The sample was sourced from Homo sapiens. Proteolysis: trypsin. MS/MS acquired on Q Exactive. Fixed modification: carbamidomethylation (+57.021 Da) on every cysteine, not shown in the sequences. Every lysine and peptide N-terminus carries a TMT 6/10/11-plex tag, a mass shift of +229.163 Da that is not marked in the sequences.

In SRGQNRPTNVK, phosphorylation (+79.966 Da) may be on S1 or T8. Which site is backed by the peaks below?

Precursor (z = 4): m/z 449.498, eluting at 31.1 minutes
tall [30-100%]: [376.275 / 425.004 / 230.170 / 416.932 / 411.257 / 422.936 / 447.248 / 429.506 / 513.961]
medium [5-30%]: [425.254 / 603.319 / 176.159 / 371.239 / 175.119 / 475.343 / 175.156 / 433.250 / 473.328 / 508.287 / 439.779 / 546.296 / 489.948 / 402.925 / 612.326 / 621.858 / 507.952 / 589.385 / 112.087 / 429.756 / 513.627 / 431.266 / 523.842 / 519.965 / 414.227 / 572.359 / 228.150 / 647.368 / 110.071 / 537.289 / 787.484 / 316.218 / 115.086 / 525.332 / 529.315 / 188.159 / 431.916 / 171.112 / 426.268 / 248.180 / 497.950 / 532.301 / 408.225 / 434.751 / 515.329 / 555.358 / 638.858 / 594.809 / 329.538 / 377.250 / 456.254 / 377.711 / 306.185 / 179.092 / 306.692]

Modification at S1 explains y7^2 at 529.315, y9^2 at 621.858 and y5 at 787.484; modification at T8 does not. The modified residue is S1: S(+79.97)RGQNRPTNVK.

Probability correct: 99%
Interpreted peaks: 112.087 = R-NH3 immonium, 228.150 = b2-H3PO4^2, 230.170 = cleaved tag, 376.275 = y1, 377.711 = b5-H3PO4^2, 425.004 = prec-H3PO4^4, 425.254 = prec-H3PO4^4 13C, 475.343 = y2, 529.315 = y7^2, 572.359 = y3-NH3, 589.385 = y3, 621.858 = y9^2, 787.484 = y5